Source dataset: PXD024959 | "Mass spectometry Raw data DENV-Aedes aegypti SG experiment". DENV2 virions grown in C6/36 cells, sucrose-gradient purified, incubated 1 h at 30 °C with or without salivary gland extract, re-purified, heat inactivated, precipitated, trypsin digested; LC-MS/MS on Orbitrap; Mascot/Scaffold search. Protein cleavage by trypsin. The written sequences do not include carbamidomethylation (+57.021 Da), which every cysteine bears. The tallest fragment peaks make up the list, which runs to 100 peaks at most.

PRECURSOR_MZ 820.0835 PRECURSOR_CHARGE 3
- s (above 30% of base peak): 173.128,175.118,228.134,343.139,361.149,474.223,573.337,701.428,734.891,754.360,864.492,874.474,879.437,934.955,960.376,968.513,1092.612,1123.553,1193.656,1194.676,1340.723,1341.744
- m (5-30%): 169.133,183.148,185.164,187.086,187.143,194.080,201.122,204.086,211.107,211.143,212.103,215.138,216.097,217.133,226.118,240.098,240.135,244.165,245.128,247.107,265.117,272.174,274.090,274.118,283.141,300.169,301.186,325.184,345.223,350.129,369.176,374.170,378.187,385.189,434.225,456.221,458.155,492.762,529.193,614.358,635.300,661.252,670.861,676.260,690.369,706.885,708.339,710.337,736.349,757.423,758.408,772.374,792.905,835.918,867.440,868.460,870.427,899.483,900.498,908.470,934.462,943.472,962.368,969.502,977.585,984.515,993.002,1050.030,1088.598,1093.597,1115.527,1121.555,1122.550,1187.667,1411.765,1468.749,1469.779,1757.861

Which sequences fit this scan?
SSWLVQSSDGAFTDLYKVEGLR, probability 0.99

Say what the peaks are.
mz,ion
343.139,b3-H2O
361.149,b3
1193.656,y10
228.134,VQ internal
934.955,b17-NH3(2+)
1340.723,y11
175.118,y1
879.437,y16(2+)
864.492,y7
573.337,y5
1092.612,y9
701.428,y6
734.891,y13(2+)
977.585,y8
272.174,WL-CO internal
456.221,b4-H2O
345.223,y3
993.002,b18(2+)
934.462,b17-H2O(2+)
300.169,WL internal
835.918,y15(2+)
1757.861,y16
943.472,y17(2+)
274.118,SW internal
1411.765,y12
670.861,y11(2+)
870.427,y16-H2O(2+)
216.097,QS internal

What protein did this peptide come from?
Sortilin-related receptor (5579851, A0A6I8T8D6, Aedes aegypti), residues 419 to 440 (shared; other genes: 1).

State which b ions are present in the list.
b3 and b18.

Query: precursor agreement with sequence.
Against the calculated m/z of 820.0798, the error is +4.5 ppm.

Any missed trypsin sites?
Uncut after K17; total 1.